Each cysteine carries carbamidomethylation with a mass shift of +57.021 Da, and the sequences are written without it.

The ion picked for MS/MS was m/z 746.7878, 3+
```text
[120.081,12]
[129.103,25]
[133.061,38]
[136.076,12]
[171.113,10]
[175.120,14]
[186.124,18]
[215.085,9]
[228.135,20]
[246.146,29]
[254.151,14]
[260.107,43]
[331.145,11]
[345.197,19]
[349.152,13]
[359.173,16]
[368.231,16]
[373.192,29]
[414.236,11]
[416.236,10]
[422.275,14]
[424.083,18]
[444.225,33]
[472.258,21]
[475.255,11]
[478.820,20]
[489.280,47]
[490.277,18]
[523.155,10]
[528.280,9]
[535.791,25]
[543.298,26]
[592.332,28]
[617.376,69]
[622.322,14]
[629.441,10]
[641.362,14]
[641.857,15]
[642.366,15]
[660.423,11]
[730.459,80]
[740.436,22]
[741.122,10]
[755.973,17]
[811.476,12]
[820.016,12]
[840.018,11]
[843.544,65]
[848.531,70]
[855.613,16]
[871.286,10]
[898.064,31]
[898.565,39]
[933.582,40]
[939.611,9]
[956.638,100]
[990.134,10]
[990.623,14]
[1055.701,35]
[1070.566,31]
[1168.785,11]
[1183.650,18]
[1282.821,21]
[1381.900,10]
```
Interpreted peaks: 956.638 (y8), 730.459 (y6), 848.531 (y15++), 617.376 (y5), 843.544 (y7), 489.280 (y4), 260.107 (b3), 933.582 (y17++), 898.565 (y16++ iso1), 1055.701 (y9), 444.225 (b5), 1070.566 (b11), 898.064 (y16++), 373.192 (b4), 592.332 (b12++), 543.298 (b6), 535.791 (b11++), 1282.821 (y11), 472.258 (y4-NH3), 228.135 (NL internal), 478.820 (y8++), 345.197 (a4), 1183.650 (b12), 186.124 (GK internal), 755.973 (y13++), 641.857 (b13++), 422.275 (y7++), 175.120 (y1), 820.016 (y14++), 414.236 (VGKE internal), 1168.785 (y10), 660.423 (y18+++), 840.018 (y15-NH3++), 416.236 (a5), 171.113 (AV internal), 741.122 (p-NH3+++), 990.134 (y18++), 1381.900 (y12), 939.611 (y8-NH3)
Plausible peptides:
* AGMLAVGKEVNLVLLLKNLSR (prob. 99%)
Modified residues: none
Theoretical neutral mass: 2237.3293 Da
Explained intensity: 74%
Bonds covered: 16 of 20
Protein: Protein-glutamine gamma-glutamyltransferase E (TGM3, Q08188)
Order taken from the database: A1-M3, N18-S20

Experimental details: Sample from Homo sapiens. Precursor fragmentation: HCD.